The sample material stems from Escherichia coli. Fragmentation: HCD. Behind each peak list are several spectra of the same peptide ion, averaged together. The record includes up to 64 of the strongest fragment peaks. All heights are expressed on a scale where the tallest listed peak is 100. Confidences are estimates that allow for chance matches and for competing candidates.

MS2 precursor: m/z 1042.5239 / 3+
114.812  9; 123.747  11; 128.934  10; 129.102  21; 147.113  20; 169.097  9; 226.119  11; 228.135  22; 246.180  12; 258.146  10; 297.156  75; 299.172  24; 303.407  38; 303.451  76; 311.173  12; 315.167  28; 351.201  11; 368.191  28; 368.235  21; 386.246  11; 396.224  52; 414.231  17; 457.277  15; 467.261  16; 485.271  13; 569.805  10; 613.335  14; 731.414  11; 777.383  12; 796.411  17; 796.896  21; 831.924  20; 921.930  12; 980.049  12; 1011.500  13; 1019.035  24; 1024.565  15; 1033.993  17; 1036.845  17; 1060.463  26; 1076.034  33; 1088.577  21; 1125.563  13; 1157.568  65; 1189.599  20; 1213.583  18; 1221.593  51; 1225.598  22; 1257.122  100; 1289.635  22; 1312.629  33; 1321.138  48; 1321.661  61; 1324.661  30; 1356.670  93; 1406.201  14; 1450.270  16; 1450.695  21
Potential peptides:
1) AGVSVAQAQYDLM[+15.9949]LAGYRDEEIAQAAAAVK [fairly confident, 90%]
Elemental formula: C135H217N37O46S
Cleavages seen: 12 of 29
Stretches of unproven order: A1-V3, D11-L14, G16-A28
Assigned peaks: 129.102 = y1-H2O+, 147.113 = y1+, 228.135 = b3+, 246.180 = y2+, 258.146 = int. SVA, 297.156 = b4-H2O+, 299.172 = int. VAQ, 315.167 = b4+, 396.224 = b5-H2O+, 414.231 = b5+, 457.277 = a6+, 467.261 = b6-H2O+, 485.271 = b6+, 613.335 = b7+, 796.411 = y15++, 831.924 = y16++, 1036.845 = precursor-NH3+++, 1076.034 = y20++, 1125.563 = y21-CH4SO++, 1157.568 = y21++, 1189.599 = y22-CH4SO++, 1221.593 = y22++, 1225.598 = b23-H2O++, 1257.122 = y23++, 1289.635 = b24-H2O++, 1312.629 = y24-NH3++, 1321.138 = y24++, 1321.661 = y24++ isotope, 1324.661 = y25-CH4SO++, 1356.670 = y25++, 1406.201 = y26++